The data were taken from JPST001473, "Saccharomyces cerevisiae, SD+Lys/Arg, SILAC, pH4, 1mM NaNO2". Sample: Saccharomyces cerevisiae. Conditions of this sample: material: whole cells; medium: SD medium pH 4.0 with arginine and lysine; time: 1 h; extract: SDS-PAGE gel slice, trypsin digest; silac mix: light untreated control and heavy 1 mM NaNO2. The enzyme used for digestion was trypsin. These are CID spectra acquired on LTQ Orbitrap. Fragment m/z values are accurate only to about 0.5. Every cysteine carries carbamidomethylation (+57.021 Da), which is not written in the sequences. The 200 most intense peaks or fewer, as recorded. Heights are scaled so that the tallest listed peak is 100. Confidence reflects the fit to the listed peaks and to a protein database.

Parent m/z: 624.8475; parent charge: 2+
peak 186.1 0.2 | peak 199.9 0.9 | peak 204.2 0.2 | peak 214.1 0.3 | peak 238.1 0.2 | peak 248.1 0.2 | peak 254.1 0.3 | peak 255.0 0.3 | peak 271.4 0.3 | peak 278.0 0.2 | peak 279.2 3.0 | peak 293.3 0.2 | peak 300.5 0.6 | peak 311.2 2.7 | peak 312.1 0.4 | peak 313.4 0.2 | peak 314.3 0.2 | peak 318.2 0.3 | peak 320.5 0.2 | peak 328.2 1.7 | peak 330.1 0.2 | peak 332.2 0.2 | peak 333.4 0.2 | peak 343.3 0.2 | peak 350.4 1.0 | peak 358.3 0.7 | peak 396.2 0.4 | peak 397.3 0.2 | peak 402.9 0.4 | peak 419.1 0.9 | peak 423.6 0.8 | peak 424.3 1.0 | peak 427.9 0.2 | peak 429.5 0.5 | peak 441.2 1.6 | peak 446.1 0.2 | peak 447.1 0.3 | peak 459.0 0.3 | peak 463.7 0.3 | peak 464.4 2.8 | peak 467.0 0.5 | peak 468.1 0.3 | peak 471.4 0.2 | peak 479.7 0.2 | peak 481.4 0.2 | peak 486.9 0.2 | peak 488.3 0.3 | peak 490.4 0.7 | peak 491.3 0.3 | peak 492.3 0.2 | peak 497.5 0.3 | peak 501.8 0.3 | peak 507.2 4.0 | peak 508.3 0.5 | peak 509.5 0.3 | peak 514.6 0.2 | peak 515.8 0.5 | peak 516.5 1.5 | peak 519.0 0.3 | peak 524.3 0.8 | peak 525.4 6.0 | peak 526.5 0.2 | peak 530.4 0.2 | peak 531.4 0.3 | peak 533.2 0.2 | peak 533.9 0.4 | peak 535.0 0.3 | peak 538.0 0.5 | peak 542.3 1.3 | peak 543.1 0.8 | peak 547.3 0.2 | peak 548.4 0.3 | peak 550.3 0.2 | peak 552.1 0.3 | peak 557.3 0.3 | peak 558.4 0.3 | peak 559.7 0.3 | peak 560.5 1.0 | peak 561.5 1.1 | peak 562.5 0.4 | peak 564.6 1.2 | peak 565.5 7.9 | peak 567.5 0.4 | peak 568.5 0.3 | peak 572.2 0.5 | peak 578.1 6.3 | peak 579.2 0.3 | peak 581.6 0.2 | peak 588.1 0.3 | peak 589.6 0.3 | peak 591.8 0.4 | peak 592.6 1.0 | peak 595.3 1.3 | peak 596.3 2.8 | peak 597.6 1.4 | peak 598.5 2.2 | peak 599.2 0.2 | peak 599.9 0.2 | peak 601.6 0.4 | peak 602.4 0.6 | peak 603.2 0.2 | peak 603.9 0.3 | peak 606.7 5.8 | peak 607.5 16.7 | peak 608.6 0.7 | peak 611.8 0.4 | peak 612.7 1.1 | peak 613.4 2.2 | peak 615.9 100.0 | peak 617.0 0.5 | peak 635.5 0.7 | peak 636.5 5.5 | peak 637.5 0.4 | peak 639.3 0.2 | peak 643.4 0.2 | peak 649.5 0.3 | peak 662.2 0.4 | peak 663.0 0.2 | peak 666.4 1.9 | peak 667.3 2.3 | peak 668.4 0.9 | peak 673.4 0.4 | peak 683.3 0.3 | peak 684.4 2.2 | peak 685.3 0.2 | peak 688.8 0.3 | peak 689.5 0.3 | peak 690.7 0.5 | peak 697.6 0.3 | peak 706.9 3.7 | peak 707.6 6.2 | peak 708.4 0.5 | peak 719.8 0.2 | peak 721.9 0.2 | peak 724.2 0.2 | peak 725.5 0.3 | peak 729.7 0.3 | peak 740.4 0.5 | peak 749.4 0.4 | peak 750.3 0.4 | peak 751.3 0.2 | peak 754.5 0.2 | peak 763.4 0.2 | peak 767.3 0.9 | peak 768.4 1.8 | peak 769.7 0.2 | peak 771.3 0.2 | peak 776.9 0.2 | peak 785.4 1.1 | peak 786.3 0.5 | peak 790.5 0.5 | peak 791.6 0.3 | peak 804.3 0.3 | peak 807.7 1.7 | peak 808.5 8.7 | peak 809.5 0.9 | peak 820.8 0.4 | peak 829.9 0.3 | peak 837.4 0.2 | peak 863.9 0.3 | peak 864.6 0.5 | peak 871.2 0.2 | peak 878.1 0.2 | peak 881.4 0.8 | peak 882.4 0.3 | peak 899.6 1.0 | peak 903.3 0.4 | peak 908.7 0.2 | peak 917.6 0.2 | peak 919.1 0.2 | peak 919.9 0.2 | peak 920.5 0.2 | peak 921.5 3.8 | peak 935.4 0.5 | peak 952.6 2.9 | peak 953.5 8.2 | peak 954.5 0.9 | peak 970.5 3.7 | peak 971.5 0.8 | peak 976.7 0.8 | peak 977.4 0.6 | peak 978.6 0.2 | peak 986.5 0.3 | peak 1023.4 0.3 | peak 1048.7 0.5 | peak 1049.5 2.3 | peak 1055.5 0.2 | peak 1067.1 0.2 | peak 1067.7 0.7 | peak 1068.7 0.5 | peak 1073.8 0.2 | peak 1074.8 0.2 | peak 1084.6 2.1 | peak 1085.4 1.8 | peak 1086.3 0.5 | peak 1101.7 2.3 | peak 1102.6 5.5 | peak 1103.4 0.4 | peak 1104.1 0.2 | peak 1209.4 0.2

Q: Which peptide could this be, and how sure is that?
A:
  QAQLTAATNAK[+4.0251]Q: 0.99

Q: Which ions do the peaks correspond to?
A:
y2: 279.2
y4: 464.4
y5: 565.5
y6: 636.5
y7: 707.6
y8: 808.5
y9: 921.5
y10: 1049.5
b6: 613.4
b7: 684.4
b10: 970.5
b3-NH3: 311.2
b6-NH3: 596.3
b7-NH3: 667.3
b10-H2O: 952.6
b10-NH3: 953.5
b11-H2O: 1084.6
p-H2O++: 615.9
y6 13C: 637.5
b7-NH3 13C: 668.4
b7 13C: 685.3
y7 13C: 708.4
y8 13C: 809.5
b10-NH3 13C: 954.5
b10 13C: 971.5
b11-H2O 13C: 1085.4